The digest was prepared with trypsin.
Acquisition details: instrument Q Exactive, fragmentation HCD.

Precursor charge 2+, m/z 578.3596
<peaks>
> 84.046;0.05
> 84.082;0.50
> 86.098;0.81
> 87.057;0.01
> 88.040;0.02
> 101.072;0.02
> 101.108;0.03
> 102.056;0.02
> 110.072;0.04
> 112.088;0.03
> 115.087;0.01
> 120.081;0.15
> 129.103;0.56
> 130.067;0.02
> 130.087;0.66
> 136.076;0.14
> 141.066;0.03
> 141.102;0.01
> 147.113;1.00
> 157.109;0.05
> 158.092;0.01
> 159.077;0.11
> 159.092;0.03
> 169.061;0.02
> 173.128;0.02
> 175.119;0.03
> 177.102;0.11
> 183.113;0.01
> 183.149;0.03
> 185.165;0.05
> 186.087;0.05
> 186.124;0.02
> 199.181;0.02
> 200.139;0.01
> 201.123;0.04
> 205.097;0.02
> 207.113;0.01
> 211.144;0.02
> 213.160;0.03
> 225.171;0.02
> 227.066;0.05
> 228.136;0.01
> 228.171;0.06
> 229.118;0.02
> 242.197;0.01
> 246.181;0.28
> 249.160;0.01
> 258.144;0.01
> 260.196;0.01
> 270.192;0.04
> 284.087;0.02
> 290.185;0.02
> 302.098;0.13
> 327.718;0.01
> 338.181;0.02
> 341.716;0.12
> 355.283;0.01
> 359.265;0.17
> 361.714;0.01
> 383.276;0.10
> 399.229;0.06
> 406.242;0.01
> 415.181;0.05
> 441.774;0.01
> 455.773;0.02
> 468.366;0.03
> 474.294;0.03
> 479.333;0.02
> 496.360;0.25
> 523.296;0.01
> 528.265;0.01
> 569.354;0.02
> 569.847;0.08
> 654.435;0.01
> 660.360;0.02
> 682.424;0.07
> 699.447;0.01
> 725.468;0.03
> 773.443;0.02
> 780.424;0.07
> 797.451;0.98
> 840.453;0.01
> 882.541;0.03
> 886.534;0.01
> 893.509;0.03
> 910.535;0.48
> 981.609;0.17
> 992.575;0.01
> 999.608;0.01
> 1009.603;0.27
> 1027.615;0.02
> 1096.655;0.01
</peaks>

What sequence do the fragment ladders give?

In neutral form, the 2+ precursor at m/z 578.3596 has a mass of 1154.705 Da.

y ions, from the C-terminus, starting at water plus a proton (19.018):
y1 147.113: +128.095 = K
y2 246.181: +99.068 = V
y3 359.265: +113.084 = L/I
y4 474.294: +115.029 = D
y5 660.360: +186.066 = E(+57.02)
y6 773.443: +113.083 = L/I
y8 999.608: +226.165 = possibly L/I + L/I
Last y ion to MH+: 156.10 = R

We read the b series from the N-terminus, starting from a proton (1.007):
b2 270.192: +269.185 = maybe L/I + R; order not shown
b3 383.276: +113.084 = L/I
b4 496.360: +113.084 = L/I
b5 682.424: +186.064 = E(+57.02)
b6 797.451: +115.027 = D
b7 910.535: +113.084 = L/I
b8 1009.603: +99.068 = V
MH+ less water exceeds the last b ion by 128.10, corresponding to K

b 270.192 plus y 999.608 differs from the neutral mass plus two protons by 113.08 = L/I

We match the spectrum to RLLLE(cam)DLVK, calculated mass 1154.702 Da. The steps do not tell L from I, so the letters chosen there are not shown by the ladders.

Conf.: 90%
Marked peaks:
147.113 → y1
246.181 → y2
359.265 → y3
474.294 → y4
660.360 → y5
773.443 → y6
999.608 → y8
270.192 → b2
383.276 → b3
496.360 → b4
682.424 → b5
341.716 → b5²⁺
797.451 → b6
399.229 → b6²⁺
910.535 → b7
455.773 → b7²⁺
1009.603 → b8
129.103 → y1-H2O
130.087 → y1-NH3
228.171 → y2-H2O
479.333 → b4-NH3
780.424 → b6-NH3
893.509 → b7-NH3
992.575 → b8-NH3
242.197 → a2
355.283 → a3
468.366 → a4
882.541 → a7
981.609 → a8
569.354 → prec-H2O²⁺
569.847 → prec-NH3²⁺
185.165 → LV-CO internal
201.123 → DL-CO internal
213.160 → LV internal
229.118 → DL internal
284.087 → E(cam)D-H2O internal
302.098 → E(cam)D internal
415.181 → LE(cam)D internal
528.265 → LLE(cam)D internal
84.082 → imm. K-NH3
86.098 → imm. L/I
88.040 → imm. D
101.108 → imm. K
112.088 → imm. R-NH3